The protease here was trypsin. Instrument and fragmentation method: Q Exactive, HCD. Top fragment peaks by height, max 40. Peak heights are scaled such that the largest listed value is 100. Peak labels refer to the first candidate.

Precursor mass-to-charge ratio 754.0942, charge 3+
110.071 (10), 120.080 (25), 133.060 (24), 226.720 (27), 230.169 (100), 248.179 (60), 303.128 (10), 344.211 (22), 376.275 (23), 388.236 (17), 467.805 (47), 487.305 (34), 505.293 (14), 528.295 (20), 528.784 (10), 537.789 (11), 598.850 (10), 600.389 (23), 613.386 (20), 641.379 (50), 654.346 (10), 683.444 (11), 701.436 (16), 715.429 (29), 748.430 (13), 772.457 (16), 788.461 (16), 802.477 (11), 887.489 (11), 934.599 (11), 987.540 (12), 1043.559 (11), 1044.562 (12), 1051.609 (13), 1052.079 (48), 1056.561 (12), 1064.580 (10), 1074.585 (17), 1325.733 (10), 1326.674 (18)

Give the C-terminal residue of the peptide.
Lysine, symbol K.

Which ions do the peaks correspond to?
| m/z | ion |
|---|---|
| 376.275 | y1 |
| 934.599 | y4 |
| 467.805 | y4^2 |
| 598.850 | y6^2 |
| 1325.733 | y7 |
| 887.489 | y11^2 |
| 987.540 | y13^2 |
| 388.236 | b2 |
| 487.305 | b3 |
| 600.389 | b4 |
| 701.436 | b5 |
| 788.461 | b6 |
| 1064.580 | b8 |
| 1326.674 | b10 |
| 748.430 | prec-NH3^3 |
| 120.080 | imm(F) |
| 230.169 | intact tag |

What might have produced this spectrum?
[TMT6plex]-GTVLTSFEFDSNK[TMT6plex]K[TMT6plex] (almost certain, 99%)

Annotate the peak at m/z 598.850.
The peak at m/z 598.850 is the ion y6^2, which here means the last 6 residues (FDSNKK), charge 2+.

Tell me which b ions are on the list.
b2, b3, b4, b5, b6, b8 and b10.

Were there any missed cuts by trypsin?
Missed cleavages: 1; C-terminal to K13.

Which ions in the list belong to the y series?
y1, y4, y6, y7, y11 and y13.